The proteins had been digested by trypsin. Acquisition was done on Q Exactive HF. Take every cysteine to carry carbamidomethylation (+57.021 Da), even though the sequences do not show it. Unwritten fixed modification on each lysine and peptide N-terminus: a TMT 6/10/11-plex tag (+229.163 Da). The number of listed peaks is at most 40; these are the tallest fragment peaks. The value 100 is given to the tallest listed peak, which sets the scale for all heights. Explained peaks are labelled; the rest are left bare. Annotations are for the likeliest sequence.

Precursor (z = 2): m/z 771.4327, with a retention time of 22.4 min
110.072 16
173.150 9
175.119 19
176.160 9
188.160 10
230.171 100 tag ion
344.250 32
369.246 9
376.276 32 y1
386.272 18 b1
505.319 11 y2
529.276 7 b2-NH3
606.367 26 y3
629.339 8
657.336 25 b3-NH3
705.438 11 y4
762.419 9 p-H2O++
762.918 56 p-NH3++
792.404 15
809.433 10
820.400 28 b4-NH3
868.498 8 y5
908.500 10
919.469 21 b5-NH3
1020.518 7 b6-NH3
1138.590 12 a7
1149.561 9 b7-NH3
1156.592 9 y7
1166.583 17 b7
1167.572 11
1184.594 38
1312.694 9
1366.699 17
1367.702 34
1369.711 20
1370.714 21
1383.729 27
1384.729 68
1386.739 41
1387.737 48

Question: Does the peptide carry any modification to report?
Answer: Negative.

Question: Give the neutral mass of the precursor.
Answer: Take the m/z, subtract 1.00728, multiply what remains by 2, and you get 1540.851 Da.

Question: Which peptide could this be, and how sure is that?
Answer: RCQYVTEK - 99%